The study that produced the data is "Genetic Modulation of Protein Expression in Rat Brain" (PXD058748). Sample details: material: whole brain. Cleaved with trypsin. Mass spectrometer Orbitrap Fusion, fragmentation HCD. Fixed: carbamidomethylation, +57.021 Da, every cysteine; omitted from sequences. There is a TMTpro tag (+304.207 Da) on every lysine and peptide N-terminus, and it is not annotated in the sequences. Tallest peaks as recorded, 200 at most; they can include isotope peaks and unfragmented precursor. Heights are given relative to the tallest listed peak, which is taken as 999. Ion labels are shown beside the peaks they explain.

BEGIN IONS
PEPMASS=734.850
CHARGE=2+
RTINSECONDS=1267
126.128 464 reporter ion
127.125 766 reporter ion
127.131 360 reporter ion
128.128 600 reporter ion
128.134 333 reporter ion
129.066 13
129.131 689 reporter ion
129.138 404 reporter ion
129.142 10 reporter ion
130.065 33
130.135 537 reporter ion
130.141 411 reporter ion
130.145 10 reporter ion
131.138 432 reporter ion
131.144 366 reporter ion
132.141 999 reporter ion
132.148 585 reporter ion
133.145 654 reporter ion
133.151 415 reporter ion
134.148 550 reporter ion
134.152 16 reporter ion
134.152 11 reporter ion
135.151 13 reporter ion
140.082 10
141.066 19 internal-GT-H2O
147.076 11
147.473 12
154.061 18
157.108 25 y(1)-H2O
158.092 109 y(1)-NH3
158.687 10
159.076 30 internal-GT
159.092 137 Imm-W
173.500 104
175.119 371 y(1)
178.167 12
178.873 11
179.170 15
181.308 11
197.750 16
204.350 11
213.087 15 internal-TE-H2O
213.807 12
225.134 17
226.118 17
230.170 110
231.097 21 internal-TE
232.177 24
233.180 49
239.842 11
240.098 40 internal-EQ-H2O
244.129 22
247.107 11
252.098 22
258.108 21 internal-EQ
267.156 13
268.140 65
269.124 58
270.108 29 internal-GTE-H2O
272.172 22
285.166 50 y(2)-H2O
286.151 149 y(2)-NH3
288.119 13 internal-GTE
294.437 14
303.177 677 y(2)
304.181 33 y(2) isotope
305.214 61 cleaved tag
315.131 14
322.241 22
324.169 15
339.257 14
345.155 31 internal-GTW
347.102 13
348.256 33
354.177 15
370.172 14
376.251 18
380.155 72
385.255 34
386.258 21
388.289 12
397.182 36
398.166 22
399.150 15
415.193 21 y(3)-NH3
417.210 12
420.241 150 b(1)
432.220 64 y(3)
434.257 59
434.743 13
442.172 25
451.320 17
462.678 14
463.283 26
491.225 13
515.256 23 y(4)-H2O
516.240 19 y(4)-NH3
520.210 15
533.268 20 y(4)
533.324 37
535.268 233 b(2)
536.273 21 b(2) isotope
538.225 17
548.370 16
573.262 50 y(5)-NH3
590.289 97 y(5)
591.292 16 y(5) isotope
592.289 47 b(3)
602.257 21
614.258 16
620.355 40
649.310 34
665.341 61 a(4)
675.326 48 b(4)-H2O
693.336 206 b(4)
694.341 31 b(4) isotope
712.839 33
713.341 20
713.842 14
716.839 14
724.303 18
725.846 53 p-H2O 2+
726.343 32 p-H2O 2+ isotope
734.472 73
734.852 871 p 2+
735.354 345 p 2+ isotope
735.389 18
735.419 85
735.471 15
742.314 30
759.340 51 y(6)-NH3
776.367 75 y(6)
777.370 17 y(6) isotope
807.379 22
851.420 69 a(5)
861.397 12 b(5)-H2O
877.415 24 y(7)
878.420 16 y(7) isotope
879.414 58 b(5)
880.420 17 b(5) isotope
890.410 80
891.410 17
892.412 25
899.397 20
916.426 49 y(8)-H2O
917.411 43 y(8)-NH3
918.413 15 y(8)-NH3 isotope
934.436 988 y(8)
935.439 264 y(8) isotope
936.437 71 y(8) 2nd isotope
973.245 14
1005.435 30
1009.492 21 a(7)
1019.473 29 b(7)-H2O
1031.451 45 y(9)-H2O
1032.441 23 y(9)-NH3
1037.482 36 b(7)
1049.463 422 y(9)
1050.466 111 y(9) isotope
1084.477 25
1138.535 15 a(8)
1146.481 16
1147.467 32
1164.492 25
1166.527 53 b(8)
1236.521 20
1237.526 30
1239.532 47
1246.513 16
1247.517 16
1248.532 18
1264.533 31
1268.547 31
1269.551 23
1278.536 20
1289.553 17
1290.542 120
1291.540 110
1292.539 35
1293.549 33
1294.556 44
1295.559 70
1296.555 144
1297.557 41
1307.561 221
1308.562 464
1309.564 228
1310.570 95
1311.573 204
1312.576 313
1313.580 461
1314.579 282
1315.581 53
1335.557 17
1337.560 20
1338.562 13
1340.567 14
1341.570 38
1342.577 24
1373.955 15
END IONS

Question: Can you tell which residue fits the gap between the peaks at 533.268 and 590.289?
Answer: The step is 57.021; glycine (G) has residue mass 57.021 and matches it.

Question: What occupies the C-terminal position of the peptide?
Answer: Arginine (R).

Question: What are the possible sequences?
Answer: DDGTWGTEQR
Posterior probability: 99%

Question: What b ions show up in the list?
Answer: b1, b2, b3, b4, b5, b7 and b8.

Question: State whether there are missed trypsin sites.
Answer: No site was missed.